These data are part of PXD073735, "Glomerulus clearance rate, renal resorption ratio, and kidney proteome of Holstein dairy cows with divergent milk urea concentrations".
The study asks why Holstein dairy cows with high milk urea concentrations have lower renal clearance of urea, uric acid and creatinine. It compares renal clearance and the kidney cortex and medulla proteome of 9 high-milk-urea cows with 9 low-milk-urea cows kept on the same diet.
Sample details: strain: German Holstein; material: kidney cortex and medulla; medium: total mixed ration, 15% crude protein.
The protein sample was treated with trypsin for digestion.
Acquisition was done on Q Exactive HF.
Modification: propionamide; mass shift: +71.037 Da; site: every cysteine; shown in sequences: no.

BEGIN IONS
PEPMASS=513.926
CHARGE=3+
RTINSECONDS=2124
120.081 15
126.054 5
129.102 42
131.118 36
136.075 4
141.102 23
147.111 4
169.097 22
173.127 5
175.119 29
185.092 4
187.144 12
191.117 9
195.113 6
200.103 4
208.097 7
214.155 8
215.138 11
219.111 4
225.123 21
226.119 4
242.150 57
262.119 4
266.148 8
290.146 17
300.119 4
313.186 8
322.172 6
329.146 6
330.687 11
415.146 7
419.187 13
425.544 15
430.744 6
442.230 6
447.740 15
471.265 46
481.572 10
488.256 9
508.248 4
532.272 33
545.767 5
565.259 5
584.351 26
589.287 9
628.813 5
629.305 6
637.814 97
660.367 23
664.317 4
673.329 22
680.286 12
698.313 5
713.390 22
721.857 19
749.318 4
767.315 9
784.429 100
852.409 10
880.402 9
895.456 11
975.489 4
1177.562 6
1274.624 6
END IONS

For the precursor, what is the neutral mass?
Mass (neutral) 1538.756 Da, computed as (m/z − 1.00728) × 3.

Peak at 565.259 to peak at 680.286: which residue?
It works out to 115.027, which fits aspartate (D) (residue mass 115.027).

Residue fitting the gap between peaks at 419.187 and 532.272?
It works out to 113.085, which fits leucine or isoleucine (L/I) (residue mass 113.084).

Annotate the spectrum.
{"y1": 175.119, "y2": 290.146, "y3": 419.187, "y4": 532.272, "y5": 660.367, "y5^2+": 330.687, "y7^2+": 430.744, "y8^2+": 488.256, "y9^2+": 545.767, "y10": 1177.562, "y10^2+": 589.287, "y11": 1274.624, "y11^2+": 637.814, "y11^3+": 425.544, "y12^2+": 673.329, "y13^2+": 721.857, "y13^3+": 481.572, "b2": 195.113, "b3": 266.148, "b6": 565.259, "b7": 680.286, "b8": 767.315, "b9": 880.402, "y5-NH3^2+": 322.172, "y11-H2O^2+": 628.813, "y11-NH3^2+": 629.305, "y12-H2O^2+": 664.317, "b8-H2O": 749.318, "a9": 852.409, "precursor-NH3^3+": 508.248, "PSD internal": 300.119, "PSDD internal": 415.146}

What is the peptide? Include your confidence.
* PPAPSDDSIKIEDR (confidence 0.99)